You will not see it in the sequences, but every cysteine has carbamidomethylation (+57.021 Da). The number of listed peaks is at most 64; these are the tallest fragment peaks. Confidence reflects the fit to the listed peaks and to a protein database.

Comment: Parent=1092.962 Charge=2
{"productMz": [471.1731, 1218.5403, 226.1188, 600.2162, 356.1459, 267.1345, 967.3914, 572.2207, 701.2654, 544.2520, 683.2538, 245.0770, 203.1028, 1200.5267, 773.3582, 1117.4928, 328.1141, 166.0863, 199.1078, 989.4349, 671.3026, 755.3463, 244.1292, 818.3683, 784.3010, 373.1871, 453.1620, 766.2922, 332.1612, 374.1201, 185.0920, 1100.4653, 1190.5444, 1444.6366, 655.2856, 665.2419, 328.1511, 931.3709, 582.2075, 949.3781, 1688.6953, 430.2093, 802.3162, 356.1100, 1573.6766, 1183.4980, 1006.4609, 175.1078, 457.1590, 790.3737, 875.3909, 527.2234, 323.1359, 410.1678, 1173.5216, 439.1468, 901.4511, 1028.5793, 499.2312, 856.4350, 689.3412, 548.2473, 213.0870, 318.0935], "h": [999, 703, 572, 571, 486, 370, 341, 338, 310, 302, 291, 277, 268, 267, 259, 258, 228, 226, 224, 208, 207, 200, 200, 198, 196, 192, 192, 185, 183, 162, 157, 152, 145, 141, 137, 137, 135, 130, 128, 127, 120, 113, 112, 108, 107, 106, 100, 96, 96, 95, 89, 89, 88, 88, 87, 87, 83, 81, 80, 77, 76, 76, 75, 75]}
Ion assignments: 166.0863 (y1) | 267.1345 (y2) | 967.3914 (y8) | 318.0935 (b3) | 671.3026 (b6) | 818.3683 (b7) | 875.3909 (b8) | 989.4349 (b9) | 1117.4928 (b10) | 1218.5403 (b11) | 1444.6366 (b13) | 1573.6766 (b14) | 1688.6953 (b15) | 949.3781 (y8-H2O) | 1100.4653 (b10-NH3) | 1200.5267 (b11-H2O) | 790.3737 (a7) | 1190.5444 (a11) | 328.1511 (int. TPE) | 356.1100 (int. EED-H2O) | 356.1459 (int. PEE) | 373.1871 (int. PQF) | 374.1201 (int. EED) | 430.2093 (int. PQFG) | 471.1731 (int. PEED) | 544.2520 (int. PQFGN) | 600.2162 (int. PEEDE) | 701.2654 (int. PEEDET)
Proposed sequence: SDDKPQFGNQTPEEDETTF
Assignment confidence: 99%
Other possibilities: none found
Elemental formula: C92H133N23O39
Bond coverage: 12 of 18
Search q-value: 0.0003
Protein: Reticulon-like protein (ret-1, G5EDI2)
Protein's organism: Caenorhabditis elegans
Stretches of unproven order: S1-D3, K4-Q6, P12-E13, E16-T17

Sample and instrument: The sample comes from Caenorhabditis elegans. Recorded for this sample: strain: syp-4::ha(ie29); gfp::cosa-1(meIs8); genotype: HA-tagged SYP-4, GFP-tagged COSA-1; material: meiotic nuclei from germline; time: young adult (48 hours after L1); medium: peptone-enriched nematode growth medium with E. coli OP50; treatment: bait: anti-HA antibody (SYP-4::HA); extract: anti-HA immunoprecipitation, in-gel digestion. Proteolytic enzyme: chymotrypsin.